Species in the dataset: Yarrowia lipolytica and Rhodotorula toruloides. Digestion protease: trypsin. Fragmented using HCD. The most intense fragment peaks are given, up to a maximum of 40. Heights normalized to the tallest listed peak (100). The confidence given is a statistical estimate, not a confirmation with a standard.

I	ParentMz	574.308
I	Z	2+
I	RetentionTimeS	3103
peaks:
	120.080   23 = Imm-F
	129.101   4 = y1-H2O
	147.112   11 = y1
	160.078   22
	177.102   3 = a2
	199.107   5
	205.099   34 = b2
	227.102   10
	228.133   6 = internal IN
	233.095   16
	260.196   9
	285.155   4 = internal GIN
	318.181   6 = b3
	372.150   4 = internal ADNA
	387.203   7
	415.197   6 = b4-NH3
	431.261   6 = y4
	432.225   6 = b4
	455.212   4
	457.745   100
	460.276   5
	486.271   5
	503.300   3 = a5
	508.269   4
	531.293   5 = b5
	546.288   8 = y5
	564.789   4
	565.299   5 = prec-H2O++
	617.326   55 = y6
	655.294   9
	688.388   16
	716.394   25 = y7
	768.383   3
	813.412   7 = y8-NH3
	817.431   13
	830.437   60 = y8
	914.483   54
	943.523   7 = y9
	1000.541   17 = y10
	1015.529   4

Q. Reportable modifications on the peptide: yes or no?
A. Modifications to report: none.

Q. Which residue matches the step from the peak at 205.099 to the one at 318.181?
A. The gap is 113.082, which matches leucine or isoleucine (L/I), residue mass 113.084.

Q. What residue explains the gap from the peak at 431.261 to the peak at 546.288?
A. A difference of 115.027 is observed; it matches aspartate (D), residue mass 115.027.

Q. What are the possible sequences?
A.
  FGINVADNAVK (prob. 0.99)
Probably mixed in: MTPELDAEIK (2+, m/z 573.79): 233.10 = b2 | 260.20 = y2 | 460.28 = y4 | 688.39 = y6 | 817.43 = y7 | 914.48 = y8 | 1015.53 = y9